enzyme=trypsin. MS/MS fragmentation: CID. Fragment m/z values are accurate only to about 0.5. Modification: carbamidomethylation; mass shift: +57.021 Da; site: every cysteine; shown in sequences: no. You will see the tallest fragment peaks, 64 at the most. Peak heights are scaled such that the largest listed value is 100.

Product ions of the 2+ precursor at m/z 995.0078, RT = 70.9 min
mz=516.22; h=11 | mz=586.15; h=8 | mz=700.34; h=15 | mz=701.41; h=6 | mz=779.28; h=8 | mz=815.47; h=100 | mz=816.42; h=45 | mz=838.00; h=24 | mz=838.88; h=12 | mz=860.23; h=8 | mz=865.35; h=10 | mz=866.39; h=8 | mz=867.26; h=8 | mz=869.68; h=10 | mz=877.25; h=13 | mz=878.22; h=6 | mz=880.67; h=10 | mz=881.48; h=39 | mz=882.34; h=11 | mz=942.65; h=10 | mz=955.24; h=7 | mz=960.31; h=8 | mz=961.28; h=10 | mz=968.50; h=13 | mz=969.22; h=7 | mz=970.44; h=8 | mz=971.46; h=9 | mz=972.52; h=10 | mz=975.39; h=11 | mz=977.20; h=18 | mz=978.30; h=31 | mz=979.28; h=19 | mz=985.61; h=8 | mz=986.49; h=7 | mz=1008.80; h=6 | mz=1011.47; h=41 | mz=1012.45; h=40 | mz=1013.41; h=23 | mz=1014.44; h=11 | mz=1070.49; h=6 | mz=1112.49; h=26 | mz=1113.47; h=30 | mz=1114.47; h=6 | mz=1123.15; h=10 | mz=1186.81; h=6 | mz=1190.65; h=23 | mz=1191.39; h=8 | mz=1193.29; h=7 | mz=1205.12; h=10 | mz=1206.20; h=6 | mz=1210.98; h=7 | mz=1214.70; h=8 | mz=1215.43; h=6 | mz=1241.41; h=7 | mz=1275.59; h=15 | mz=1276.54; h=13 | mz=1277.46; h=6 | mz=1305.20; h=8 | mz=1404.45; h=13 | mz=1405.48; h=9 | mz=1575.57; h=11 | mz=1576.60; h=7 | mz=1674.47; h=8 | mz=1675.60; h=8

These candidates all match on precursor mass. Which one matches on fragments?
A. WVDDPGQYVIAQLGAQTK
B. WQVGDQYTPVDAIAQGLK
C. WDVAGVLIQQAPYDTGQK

Answer: B
b and y ions with a match: 4 for A, 12 for B and 0 for C.

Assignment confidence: 0.99
Assignments: [(815.47, "y(8)"), (816.42, "y(8) iso1"), (1011.47, "y(10)"), (978.30, "b(8)"), (1112.49, "y(11)"), (838.00, "y(16)(2+)"), (979.28, "b(8) iso1"), (700.34, "y(7)"), (1275.59, "y(12)"), (1276.54, "y(12) iso1"), (877.25, "b(7)"), (1575.57, "y(15)"), (516.22, "y(5)"), (961.28, "b(8)-NH3"), (860.23, "b(7)-NH3"), (586.15, "b(5)"), (779.28, "y(15)-H2O(2+)"), (960.31, "b(8)-H2O"), (1576.60, "y(15) iso1"), (701.41, "y(7) iso1"), (878.22, "b(7) iso1")]